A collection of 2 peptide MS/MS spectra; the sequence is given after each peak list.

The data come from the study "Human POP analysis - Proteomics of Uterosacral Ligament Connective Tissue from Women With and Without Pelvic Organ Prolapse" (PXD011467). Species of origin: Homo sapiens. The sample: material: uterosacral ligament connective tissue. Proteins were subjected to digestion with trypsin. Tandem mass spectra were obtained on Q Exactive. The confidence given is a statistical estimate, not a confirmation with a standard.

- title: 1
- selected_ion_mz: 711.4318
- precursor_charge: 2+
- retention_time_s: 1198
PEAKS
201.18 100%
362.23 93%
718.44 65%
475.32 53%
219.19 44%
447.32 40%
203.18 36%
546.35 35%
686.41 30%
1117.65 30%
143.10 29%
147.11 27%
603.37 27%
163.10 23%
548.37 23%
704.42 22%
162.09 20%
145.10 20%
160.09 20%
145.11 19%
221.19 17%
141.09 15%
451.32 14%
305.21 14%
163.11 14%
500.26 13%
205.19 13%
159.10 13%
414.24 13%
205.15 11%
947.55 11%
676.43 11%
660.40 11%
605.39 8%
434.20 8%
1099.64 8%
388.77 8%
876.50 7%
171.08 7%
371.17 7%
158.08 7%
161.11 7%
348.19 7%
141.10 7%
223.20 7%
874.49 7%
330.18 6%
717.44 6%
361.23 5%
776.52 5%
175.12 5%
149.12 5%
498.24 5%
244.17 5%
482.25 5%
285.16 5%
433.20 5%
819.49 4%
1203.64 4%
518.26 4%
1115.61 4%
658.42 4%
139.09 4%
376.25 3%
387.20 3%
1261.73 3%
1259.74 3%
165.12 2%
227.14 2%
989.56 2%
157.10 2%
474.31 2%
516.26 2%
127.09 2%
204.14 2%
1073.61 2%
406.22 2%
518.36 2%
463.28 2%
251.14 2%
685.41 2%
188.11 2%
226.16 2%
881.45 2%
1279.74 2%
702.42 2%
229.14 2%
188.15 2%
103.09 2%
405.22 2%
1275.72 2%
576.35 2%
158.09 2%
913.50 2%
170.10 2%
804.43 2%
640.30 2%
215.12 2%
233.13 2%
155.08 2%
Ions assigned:
451.32 → y1
548.37 → y2
605.39 → y3
718.44 → y4
819.49 → y5
876.50 → y6
947.55 → y7
362.23 → b1
475.32 → b2
546.35 → b3
603.37 → b4
704.42 → b5
874.49 → b7
686.41 → b5-H2O
447.32 → a2
518.36 → a3
676.43 → a5
702.42 → p-H2O^2
305.21 → cleaved tag
ID: (+304.21)-GIAGTP(+15.99)GPK(+304.21)
P(correct): 0.90
Elemental formula: C49[13C]14H108N16[15N]2O18; Theoretical neutral mass: 1420.8499 Da; Bond coverage: 8 of 8; Neutral mass: 1420.849 Da; Residues the ladder does not order: none

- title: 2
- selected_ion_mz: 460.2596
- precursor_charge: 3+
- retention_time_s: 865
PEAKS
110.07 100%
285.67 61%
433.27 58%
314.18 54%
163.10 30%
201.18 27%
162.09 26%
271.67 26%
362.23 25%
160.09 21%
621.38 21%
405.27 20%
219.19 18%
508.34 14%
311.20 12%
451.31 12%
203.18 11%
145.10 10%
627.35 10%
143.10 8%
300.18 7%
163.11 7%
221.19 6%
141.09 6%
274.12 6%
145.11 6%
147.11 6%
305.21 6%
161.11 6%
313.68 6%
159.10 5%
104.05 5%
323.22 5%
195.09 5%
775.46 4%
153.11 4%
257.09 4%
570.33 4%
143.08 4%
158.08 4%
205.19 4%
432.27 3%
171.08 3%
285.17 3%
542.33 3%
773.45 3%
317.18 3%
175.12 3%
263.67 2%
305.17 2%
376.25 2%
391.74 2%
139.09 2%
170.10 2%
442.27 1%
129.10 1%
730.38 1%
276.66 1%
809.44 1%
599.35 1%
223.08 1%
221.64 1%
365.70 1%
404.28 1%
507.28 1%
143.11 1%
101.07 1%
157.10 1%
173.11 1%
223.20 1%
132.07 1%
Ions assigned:
451.31 → y1
508.34 → y2
621.38 → y3
311.20 → y3^2
809.44 → y5
362.23 → b1
433.27 → b2
570.33 → b3
285.67 → b3^2
627.35 → b4
314.18 → b4^2
276.66 → b3-H2O^2
305.17 → b4-H2O^2
405.27 → a2
542.33 → a3
599.35 → a4
143.08 → int. P(+15.99)G-CO
171.08 → int. P(+15.99)G
195.09 → int. HG
104.05 → Imm-M
110.07 → Imm-H
305.21 → cleaved tag
ID: (+304.21)-GAHGMP(+15.99)GK(+304.21)
P(correct): 0.95
Elemental formula: C45[13C]14H99N17[15N]2O16S; Theoretical neutral mass: 1377.7648 Da; Bond coverage: 7 of 7; Neutral mass: 1377.757 Da; Residues the ladder does not order: none